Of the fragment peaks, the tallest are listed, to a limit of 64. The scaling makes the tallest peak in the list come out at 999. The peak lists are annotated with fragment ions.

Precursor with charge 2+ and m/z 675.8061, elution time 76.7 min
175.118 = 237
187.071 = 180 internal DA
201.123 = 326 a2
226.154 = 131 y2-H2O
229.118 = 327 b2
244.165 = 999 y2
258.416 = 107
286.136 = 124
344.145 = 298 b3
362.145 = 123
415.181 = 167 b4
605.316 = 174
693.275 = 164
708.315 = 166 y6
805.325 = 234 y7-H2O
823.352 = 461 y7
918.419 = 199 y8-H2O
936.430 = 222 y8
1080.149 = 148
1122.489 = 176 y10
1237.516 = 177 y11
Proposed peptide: IDDALDYEGDPK 0.99
Formula: C58H87N13O24
Precursor mass error: -0.8 ppm
Share of listed intensity explained: 79%
Bond coverage: 7 of 11
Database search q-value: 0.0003
From protein: Octoprenyl-diphosphate synthase (ispB, O67044)
Peptide ends: one end was not made by the enzyme
Order taken from the database: Y7-D10, P11-K12

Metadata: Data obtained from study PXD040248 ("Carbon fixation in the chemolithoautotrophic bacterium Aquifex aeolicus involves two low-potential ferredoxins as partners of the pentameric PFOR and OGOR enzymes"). Sample species: Aquifex aeolicus. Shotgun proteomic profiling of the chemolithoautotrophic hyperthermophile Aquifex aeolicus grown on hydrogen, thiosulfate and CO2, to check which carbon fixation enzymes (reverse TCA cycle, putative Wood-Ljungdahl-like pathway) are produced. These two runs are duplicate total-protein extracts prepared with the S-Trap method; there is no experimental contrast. Sample conditions: strain: VF5; material: cells; medium: SME mineral medium with thiosulfate under H2/CO2; time: late exponential phase; extract: total protein extract (5% SDS), S-Trap digestion. enzyme=trypsin. Fragmentation: HCD; instrument: Q Exactive.